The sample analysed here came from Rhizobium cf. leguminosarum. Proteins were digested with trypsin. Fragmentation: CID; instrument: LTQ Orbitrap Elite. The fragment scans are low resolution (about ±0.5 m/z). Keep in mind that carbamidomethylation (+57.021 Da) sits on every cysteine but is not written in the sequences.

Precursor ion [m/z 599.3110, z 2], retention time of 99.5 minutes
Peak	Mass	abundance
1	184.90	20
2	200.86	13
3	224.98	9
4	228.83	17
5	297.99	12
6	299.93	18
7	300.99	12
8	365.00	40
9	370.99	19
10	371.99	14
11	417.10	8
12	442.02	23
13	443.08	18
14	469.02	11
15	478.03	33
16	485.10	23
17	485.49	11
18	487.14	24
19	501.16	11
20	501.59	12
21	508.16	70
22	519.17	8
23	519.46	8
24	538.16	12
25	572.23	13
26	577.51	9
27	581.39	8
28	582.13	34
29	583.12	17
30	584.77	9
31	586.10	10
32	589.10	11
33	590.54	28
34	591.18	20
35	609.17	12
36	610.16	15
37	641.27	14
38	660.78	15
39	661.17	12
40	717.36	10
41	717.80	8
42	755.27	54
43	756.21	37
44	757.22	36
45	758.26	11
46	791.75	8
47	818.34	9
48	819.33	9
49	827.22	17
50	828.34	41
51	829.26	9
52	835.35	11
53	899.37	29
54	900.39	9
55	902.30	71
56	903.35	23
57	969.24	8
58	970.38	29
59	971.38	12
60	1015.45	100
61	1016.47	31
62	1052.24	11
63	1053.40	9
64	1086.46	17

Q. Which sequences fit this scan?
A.
1) DLAAAFADYLK (very strong, 99%)

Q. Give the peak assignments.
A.
| m/z | ion |
|---|---|
| 756.21 | y6 |
| 442.02 | b5 |
| 485.10 | y9(2+) |
| 370.99 | b4 |
| 299.93 | b3 |
| 228.83 | b2 |
| 827.22 | y7 |
| 200.86 | a2 |
| 609.17 | y5 |
| 538.16 | y4 |
| 589.10 | b6 |
| 969.24 | y9 |

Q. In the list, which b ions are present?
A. b2, b3, b4, b5 and b6.

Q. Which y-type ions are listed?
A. y4, y5, y6, y7 and y9.

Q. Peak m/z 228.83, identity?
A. The ion b2 gives the peak at m/z 228.83; it corresponds to the first 2 residues (DL), charge 1+.